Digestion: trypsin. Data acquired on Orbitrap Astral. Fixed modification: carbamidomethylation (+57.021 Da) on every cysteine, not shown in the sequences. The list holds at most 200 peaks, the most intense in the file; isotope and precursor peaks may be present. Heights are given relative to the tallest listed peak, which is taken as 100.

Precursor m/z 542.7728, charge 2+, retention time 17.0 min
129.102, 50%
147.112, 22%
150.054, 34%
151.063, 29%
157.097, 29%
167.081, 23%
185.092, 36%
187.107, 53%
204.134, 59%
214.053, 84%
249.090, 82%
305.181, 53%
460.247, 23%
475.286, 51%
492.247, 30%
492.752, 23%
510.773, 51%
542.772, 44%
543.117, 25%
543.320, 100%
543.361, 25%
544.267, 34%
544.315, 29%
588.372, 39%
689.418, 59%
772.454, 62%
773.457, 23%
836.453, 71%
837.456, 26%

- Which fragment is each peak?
  * 129.10 = y1-18
* 147.11 = y1
* 185.09 = b2-64
* 187.11 = y2-17
* 204.13 = y2
* 249.09 = b2
* 305.18 = y3
* 460.25 = y9-64^2+
* 475.29 = y5
* 492.25 = y9^2+
* 492.75 = y9^2+ 13C
* 510.77 = precursor-64^2+
* 542.77 = precursor^2+
* 588.37 = y6
* 689.42 = y7
* 772.45 = y8-64
* 773.46 = y8-64 13C
* 836.45 = y8
* 837.46 = y8 13C

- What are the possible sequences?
  TM[Oxidation]M[Oxidation]TLGLTGK (confidence 99%)

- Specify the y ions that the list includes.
  y1, y2, y3, y5, y6, y7, y8 and y9.

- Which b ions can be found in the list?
  b2.